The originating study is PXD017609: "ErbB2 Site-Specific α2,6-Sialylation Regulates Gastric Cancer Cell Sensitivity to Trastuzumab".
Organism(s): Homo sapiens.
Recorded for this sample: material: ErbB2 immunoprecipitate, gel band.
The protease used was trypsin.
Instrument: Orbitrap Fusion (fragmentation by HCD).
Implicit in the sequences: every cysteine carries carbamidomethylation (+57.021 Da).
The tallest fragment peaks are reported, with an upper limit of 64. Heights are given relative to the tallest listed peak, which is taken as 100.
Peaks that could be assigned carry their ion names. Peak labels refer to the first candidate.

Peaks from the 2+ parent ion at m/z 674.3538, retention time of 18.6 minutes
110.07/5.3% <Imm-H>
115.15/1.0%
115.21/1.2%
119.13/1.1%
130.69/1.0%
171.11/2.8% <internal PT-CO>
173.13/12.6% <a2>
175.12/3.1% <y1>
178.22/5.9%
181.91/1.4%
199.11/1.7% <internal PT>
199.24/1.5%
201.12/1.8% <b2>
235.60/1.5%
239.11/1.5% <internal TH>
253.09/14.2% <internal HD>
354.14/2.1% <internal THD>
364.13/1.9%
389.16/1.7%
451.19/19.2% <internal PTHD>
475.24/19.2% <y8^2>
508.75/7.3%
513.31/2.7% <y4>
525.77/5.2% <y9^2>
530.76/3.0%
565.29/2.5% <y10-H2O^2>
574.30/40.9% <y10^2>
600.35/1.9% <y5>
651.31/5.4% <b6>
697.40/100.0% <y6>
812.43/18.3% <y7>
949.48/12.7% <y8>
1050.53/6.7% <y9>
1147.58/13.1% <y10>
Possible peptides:
1. SLPTHDPSPLQR | 0.99
Mods: none
Molecular formula: C58H94N18O19
Precursor mass error: -0.9 ppm
Share of listed intensity explained: 91%
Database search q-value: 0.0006
Source protein: Receptor tyrosine-protein kinase erbB-2 (ERBB2, P04626)
Residues: 1100-1111
Protein's organism: Homo sapiens